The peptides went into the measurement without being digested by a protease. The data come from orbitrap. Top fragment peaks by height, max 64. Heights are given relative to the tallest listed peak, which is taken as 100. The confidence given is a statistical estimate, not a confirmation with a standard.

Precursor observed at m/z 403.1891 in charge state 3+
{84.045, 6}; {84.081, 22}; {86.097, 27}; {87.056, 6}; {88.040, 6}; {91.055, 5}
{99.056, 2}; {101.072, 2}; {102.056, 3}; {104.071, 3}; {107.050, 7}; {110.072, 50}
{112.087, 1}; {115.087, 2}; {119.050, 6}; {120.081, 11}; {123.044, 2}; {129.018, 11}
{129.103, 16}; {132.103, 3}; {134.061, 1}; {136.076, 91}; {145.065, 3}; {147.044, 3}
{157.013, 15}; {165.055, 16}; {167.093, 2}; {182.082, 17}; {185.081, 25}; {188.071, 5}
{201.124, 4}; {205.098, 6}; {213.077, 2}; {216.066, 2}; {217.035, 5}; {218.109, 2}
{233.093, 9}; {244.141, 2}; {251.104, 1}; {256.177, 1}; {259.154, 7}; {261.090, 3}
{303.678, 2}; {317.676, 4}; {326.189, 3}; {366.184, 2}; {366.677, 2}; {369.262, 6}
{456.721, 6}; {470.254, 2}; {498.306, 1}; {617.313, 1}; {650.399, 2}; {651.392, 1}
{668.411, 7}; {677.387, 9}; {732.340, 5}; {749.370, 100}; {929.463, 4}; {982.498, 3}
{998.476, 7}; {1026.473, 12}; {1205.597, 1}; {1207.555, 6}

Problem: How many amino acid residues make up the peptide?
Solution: Residue count: 9.

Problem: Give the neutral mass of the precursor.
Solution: From (m/z − 1.00728) × 3 we get 1206.545 Da.

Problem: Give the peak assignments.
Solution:
182.082  y1 +Y
244.141  b2 +RS
317.676  b5^2+ +RSF
749.370  b6 +D
456.721  b7^2+ +Y
1026.473  b8 +N
617.313  b5-17
732.340  b6-17
366.184  b6-18^2+
366.677  b6-17^2+
998.476  a8
1207.555  parent
87.056  N immonium
88.040  D immonium
112.087  R-17 immonium
120.081  F immonium
136.076  Y immonium

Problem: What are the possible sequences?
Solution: RSRSFDYNY (near certain)

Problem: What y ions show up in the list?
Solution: y1.

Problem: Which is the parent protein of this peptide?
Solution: Serine/arginine-rich splicing factor 10 (SRSF10, O75494), residues 130 to 138.